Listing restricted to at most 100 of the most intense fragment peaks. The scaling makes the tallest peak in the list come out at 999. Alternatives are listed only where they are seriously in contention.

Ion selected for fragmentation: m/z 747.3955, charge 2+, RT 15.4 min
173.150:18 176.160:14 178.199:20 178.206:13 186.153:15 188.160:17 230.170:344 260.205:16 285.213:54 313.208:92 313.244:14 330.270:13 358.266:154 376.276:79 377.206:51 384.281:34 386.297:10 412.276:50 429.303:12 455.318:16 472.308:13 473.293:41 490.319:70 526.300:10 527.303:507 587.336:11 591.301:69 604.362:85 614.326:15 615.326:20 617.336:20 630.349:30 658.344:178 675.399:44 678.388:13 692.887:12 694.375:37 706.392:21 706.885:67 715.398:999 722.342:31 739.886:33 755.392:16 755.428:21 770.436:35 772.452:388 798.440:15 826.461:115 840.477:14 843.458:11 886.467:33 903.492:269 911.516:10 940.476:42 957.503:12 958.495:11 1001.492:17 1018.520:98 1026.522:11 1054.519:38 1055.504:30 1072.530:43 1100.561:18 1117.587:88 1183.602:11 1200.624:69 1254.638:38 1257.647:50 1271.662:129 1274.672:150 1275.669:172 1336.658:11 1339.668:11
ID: [TMT6plex]-M[Oxidation]VDMPANNK[TMT6plex]
Certainty: 0.99
Modifications: a TMT 6/10/11-plex tag on the N-terminus, oxidation on M1 and a TMT 6/10/11-plex tag on K9 | Elemental formula: C57[13C]8H110N14[15N]2O19S2 | Monoisotopic mass: 1492.7784 Da | Precursor error: -1.3 ppm | Bonds covered: 8 of 8 | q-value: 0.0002 | Taxon: Mus musculus | Measured neutral mass: 1492.776 Da | Order taken from the database: none
Ions assigned:
* 376.276 = y1
* 490.319 = y2
* 604.362 = y3
* 675.399 = y4
* 772.452 = y5
* 903.492 = y6
* 1018.520 = y7
* 1117.587 = y8
* 377.206 = b1
* 591.301 = b3
* 722.342 = b4
* 358.266 = y1-H2O
* 472.308 = y2-H2O
* 473.293 = y2-NH3
* 587.336 = y3-NH3
* 755.428 = y5-NH3
* 886.467 = y6-NH3
* 1001.492 = y7-NH3
* 1100.561 = y8-NH3
* 412.276 = b2-CH4SO
* 527.303 = b3-CH4SO
* 658.344 = b4-CH4SO
* 755.392 = b5-CH4SO
* 940.476 = b7-CH4SO
* 1054.519 = b8-CH4SO
* 715.398 = parent-CH4SO++
* 230.170 = tag ion

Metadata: This sample is of Mus musculus origin. Recorded for this sample: run type: fraction series; material: liver; genotype: Hlcs floxed; time: 24 h fasted; tmt mix: eGFP-injected control and iCre-injected Hlcs liver knockout; fraction: 1. The protease used was trypsin. The mass spectrometer used was Orbitrap Fusion Lumos, with HCD as the fragmentation method.